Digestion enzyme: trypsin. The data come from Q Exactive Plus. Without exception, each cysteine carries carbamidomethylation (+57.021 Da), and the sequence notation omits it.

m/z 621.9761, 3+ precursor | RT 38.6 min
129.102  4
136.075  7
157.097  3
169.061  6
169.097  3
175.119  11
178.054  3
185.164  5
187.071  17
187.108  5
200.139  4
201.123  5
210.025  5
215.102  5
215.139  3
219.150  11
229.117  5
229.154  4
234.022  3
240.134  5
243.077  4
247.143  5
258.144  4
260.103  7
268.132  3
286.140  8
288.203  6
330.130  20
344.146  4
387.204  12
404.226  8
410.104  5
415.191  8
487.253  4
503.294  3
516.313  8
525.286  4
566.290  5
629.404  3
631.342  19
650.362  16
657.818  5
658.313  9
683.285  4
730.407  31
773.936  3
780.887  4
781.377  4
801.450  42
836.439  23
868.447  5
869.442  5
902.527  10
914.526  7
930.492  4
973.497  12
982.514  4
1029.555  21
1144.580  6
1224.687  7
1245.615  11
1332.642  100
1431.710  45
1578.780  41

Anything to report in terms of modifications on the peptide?
No, none.

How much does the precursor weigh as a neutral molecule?
1862.906 Da, which is the difference m/z − 1.00728 multiplied by 3.

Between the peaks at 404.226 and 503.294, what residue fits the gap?
The difference is 99.068, which corresponds to valine (V), residue mass 99.068.

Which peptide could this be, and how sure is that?
EGVFVSNGTHWFVTQR [0.99]

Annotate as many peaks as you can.
1332.642 -> y11, 1431.710 -> y12, 1578.780 -> y13, 836.439 -> y6, 187.071 -> b2, 650.362 -> y5, 973.497 -> y7, 1245.615 -> y10, 175.119 -> y1, 219.150 -> VF-CO internal, 658.313 -> y11-NH3^2, 404.226 -> y3, 286.140 -> b3, 169.061 -> b2-H2O, 247.143 -> VF internal, 187.108 -> VS internal, 566.290 -> y9^2, 657.818 -> y11-H2O^2, 201.123 -> VT internal, 487.253 -> y7^2, 258.144 -> a3, 781.377 -> b14^2, 129.102 -> GV-CO internal, 780.887 -> y13-H2O^2, 503.294 -> y4, 268.132 -> b3-H2O, 157.097 -> GV internal, 169.097 -> VS-H2O internal